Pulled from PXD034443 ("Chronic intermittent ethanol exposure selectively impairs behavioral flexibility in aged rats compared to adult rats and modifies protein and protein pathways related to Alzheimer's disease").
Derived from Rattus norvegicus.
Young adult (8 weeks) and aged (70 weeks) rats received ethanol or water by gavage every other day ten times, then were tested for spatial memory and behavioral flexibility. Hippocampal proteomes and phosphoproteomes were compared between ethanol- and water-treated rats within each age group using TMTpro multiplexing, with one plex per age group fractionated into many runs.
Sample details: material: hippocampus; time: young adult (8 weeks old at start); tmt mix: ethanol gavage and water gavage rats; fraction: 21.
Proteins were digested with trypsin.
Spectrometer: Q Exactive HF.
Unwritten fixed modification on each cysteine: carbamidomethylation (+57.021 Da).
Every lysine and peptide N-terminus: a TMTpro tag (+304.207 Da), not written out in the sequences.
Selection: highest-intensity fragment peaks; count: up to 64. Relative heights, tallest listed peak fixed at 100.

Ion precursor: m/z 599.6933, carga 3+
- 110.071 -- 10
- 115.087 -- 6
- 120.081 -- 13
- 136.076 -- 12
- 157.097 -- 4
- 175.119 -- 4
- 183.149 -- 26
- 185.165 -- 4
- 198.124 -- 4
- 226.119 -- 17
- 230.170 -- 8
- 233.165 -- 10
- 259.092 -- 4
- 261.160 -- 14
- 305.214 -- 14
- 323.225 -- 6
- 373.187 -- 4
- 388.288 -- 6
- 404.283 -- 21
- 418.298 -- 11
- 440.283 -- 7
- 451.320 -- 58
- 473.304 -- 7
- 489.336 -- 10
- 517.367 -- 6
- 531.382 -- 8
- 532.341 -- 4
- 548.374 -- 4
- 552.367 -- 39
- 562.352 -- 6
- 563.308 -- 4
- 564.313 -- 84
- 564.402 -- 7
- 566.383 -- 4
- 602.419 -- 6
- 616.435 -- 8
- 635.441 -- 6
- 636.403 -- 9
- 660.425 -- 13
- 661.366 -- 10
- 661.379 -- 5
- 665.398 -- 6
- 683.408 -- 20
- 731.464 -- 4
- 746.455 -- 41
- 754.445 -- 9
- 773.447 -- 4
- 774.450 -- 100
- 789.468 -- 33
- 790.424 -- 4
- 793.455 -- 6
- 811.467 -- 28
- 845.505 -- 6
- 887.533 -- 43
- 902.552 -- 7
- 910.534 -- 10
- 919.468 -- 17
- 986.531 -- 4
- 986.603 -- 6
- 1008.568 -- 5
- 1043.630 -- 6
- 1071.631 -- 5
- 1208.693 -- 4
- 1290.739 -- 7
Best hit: VCPIIVGAMTK [good]
Molecular formula: C68[13C]14H143N15[15N]4O20S2 | Monoisotopic mass: 1796.0549 Da | Error: +1.7 ppm | Explained intensity: 58% | Cleavages seen: 10 of 10 | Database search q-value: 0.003 | Termini: one end was not made by the enzyme | Residues whose order the peaks leave open: none
Annotation: {"157.097": "internal VG", "305.214": "intact tag", "404.283": "b1+", "451.320": "y1+", "552.367": "y2+", "564.313": "b2+", "661.366": "b3+", "665.398": "y3-H2O+", "683.408": "y3+", "746.455": "a4+", "754.445": "y4+", "774.450": "b4+", "793.455": "y5-H2O+", "811.467": "y5+", "887.533": "b5+", "910.534": "y6+", "986.603": "b6+", "1043.630": "b7+"}